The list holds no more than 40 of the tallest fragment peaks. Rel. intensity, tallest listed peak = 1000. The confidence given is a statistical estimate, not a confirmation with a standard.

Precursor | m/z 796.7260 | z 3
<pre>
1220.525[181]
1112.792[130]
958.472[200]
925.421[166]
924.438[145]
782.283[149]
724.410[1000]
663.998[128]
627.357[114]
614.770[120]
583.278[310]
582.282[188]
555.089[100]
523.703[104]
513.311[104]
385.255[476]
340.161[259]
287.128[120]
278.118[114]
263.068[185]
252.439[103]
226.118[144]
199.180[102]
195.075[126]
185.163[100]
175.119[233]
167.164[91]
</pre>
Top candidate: ETSPQNSVVIIDM[+15.9949]SM[+15.9949]PNQPLR
Match probability: 0.90
PTMs: oxidation on M13 and oxidation on M15
Calculated monoisotopic mass: 2387.1461 Da
Mass error: +4.2 ppm
Explained intensity: 62%
Backbone bonds with an ion: 7 of 20
Measured neutral mass: 2387.156 Da
Order not shown by the fragments: E1-I11, D12-M13, S14-M15, P19-L20
Peak labels: 175.119 -> y1, 385.255 -> y3, 513.311 -> y4, 627.357 -> y5, 724.410 -> y6, 958.472 -> y8, 1220.525 -> y10, 924.438 -> b9-H2O, 925.421 -> b9-NH3, 226.118 -> int PQ, 263.068 -> int DM[+15.9949], 340.161 -> int PQN

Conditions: Organism(s): Physcomitrium patens. Cleaved with trypsin. Tandem mass spectra were obtained on Q Exactive by means of HCD fragmentation.